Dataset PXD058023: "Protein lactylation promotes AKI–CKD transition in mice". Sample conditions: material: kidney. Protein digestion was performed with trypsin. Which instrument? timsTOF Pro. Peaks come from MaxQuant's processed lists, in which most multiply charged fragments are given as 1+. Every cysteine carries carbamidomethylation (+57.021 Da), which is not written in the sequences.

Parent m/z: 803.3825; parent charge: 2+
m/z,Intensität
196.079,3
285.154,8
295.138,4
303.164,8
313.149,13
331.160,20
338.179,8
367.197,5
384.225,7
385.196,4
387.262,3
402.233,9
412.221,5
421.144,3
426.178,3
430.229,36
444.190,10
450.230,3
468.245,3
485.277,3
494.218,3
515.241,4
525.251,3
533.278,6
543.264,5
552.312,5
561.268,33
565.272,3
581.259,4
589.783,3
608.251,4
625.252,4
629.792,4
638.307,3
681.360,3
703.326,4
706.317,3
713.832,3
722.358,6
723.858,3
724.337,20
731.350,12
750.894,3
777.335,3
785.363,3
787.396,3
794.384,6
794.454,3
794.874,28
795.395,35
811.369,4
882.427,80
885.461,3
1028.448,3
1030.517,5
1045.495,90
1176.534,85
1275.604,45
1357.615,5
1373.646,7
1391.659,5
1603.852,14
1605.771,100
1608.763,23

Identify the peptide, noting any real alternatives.
GSSVVMYSNEK(hib)YR (prob. 0.90)

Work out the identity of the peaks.
y2 = 338.179; y3 = 552.312; y4 = 681.360; y5 = 795.395; y6 = 882.427; y7 = 1045.495; y8 = 1176.534; y9 = 1275.604; y9(2+) = 638.307; y11(2+) = 731.350; b4 = 331.160; b5 = 430.229; b6 = 561.268; b7 = 724.337; b8 = 811.369; y9-17(2+) = 629.792; y11-18(2+) = 722.358; b4-18 = 313.149; b5-18 = 412.221; b6-18 = 543.264; b7-18 = 706.317; a4 = 303.164; a5 = 402.233; a6 = 533.278; precursor-18(2+) = 794.384; precursor-17(2+) = 794.874

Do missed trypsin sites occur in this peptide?
No, none.

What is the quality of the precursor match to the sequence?
Calc. m/z 803.3825, error 0.0 ppm.

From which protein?
Sphingosine-1-phosphate lyase 1 (Sgpl1, Q8R0X7), residues 360 to 372.

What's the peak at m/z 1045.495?
The ion observed at m/z 1045.495 is y7. It represents the last 7 residues (YSNEKYR), charge 1+.